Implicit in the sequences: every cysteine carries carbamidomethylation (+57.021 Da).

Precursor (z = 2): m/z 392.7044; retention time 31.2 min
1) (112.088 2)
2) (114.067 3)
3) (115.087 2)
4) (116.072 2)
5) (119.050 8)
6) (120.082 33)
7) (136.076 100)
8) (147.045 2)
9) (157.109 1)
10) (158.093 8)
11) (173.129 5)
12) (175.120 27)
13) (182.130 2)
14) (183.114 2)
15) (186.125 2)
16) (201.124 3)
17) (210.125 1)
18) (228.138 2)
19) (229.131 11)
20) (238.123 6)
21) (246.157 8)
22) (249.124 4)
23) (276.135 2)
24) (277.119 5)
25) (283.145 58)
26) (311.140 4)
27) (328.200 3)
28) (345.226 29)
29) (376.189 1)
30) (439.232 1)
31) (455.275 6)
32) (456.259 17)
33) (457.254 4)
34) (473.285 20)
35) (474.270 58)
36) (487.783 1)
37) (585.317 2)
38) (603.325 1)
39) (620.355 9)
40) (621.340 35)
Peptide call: YFQ(+0.98)VAR
How sure: secure
PTMs: deamidation on Q3
Formula: C37H53N9O10
Calculated mass: 783.3915 Da
Matched intensity: 82%
Bond coverage: 5 of 5
Organism: Homo sapiens
Residues the ladder does not order: none
Labelled peaks:
ion	m/z
immonium R-NH3	112.088
immonium F	120.082
immonium Y	136.076
y1-H2O	157.109
y1-NH3	158.093
y1	175.120
y2-NH3	229.131
y2	246.157
internal FQ(+0.98)-CO	249.124
internal FQ(+0.98)	277.119
a2	283.145
b2	311.140
y3-NH3	328.200
y3	345.226
internal FQ(+0.98)V	376.189
y4-H2O	456.259
y4	474.270
y5	621.340

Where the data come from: The sample originates from Homo sapiens. The peptides result from digestion with trypsin. Fragmentation | HCD.